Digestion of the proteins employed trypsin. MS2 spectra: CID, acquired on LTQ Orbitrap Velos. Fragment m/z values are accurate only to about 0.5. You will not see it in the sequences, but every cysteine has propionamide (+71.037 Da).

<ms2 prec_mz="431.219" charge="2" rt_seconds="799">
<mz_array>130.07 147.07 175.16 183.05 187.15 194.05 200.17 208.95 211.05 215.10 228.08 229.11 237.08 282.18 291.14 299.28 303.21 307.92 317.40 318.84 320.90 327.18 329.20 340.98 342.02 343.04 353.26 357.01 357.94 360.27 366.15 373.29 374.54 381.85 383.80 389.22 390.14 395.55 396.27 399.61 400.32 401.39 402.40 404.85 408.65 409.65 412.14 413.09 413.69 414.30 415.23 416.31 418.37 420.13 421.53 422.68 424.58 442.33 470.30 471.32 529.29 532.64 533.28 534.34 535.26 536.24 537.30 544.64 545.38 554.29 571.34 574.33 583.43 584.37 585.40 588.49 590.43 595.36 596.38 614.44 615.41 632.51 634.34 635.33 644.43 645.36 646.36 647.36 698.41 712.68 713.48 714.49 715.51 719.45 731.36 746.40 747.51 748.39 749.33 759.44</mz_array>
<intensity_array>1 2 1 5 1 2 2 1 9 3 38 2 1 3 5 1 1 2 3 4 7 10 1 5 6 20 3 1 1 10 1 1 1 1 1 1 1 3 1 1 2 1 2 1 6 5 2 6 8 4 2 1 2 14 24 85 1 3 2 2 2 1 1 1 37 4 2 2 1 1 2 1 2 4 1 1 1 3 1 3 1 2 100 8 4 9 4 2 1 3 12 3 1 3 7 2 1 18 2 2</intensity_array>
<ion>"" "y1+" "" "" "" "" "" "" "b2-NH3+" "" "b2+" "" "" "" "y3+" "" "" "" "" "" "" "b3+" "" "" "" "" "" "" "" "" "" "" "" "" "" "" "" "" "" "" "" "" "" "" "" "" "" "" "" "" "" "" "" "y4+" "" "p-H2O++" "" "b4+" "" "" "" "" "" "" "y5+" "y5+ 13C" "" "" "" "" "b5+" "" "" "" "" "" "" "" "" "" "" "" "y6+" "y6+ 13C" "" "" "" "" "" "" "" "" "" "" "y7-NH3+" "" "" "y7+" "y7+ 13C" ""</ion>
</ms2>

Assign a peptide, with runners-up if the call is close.
LNVDEGSK (confidence 99%)

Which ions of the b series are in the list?
b2, b3, b4 and b5.

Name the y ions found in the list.
y1, y3, y4, y5, y6 and y7.